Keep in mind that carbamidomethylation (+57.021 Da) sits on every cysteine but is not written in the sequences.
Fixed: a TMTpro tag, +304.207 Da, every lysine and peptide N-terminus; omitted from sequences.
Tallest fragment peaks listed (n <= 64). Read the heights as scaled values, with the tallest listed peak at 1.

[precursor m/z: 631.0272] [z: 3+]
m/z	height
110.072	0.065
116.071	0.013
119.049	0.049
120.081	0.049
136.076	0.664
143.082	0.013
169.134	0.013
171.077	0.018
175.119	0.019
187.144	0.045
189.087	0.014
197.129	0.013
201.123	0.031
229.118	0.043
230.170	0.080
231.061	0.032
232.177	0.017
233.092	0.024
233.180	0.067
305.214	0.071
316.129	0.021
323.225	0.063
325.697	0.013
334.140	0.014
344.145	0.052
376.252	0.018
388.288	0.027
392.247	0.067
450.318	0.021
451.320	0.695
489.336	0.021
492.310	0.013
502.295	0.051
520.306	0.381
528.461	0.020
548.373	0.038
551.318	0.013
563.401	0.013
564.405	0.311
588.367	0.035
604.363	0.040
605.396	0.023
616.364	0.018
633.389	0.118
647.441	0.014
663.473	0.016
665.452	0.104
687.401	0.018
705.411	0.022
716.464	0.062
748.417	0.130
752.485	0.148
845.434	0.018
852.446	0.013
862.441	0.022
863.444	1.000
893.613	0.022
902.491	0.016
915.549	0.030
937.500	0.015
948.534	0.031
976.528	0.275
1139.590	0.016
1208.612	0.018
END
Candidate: SQIDDLYSTIK [confident, 99%]
Mods: only the fixed ones; Chemical formula: C72[13C]14H141N15[15N]4O27; Theoretical neutral mass: 1890.0595 Da; Cleavages seen: 10 of 10; Protein match: Long-chain-fatty-acid--CoA ligase 1 (ACSL1, P33121); Residues whose order the peaks leave open: none
Marked peaks:
- 863.44: b5
- 451.32: y1
- 136.08: imm(Y)
- 520.31: b2
- 564.41: y2
- 976.53: b6
- 752.49: y4
- 748.42: b4
- 633.39: b3
- 665.45: y3
- 305.21: intact tag
- 392.25: b1
- 344.15: internal-IDD
- 502.30: b2-H2O
- 229.12: internal-ID
- 231.06: internal-DD
- 201.12: internal-ID-CO
- 948.53: a6
- 915.55: y5
- 605.40: a3
- 171.08: internal-ST-H2O
- 845.43: b5-H2O
- 616.36: b3-NH3
- 1208.61: b8-H2O
- 1139.59: b7
- 189.09: internal-ST
- 647.44: y3-H2O
- 492.31: a2

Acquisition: Sample species: Homo sapiens. Peptides were generated by digestion with trypsin. What were the spectra measured on? Q Exactive HF-X. Fragment m/z values are singly charged equivalents where a charge could be assigned, and as recorded otherwise.